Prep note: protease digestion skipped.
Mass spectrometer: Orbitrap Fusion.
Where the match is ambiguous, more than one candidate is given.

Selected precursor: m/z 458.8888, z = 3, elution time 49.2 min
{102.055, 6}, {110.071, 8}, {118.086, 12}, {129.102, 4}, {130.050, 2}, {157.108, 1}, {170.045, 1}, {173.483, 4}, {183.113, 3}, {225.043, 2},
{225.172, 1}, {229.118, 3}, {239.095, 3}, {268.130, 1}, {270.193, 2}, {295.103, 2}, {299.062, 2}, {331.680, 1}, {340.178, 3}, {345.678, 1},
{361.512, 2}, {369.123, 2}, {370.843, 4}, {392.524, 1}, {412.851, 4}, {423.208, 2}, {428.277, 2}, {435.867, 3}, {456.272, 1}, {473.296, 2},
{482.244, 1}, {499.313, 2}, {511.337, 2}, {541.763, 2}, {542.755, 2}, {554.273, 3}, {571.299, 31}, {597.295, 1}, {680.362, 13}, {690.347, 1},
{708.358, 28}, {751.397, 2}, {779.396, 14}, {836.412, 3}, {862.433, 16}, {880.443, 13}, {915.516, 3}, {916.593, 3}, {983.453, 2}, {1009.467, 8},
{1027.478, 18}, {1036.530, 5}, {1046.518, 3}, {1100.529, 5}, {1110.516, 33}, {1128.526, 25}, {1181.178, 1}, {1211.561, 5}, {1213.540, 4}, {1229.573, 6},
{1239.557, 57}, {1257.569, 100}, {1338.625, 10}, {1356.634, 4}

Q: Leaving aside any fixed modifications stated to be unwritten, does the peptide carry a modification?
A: Modified: yes (oxidation on M8).

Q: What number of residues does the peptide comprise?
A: It has 11 residues.

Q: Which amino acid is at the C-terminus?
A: V, that is, valine.

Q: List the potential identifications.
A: RLWDHATM(ox)TEV [99%]

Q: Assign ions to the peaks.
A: {"b10+": 1257.569, "b10-H2O+": 1239.557, "b9-H2O+": 1110.516, "b4+": 571.299, "b5+": 708.358, "b9+": 1128.526, "b8+": 1027.478, "b7-H2O+": 862.433, "b6+": 779.396, "a5+": 680.362, "b7+": 880.443, "y1+": 118.086, "Imm-H": 110.071, "b8-H2O+": 1009.467, "Imm-E": 102.055, "a10+": 1229.573, "a9+": 1100.529, "y2-H2O+": 229.118, "b4-NH3+": 554.273, "a6+": 751.397, "b2+": 270.193, "a3+": 428.277, "b5-H2O++": 345.678, "b3+": 456.272, "b5-H2O+": 690.347}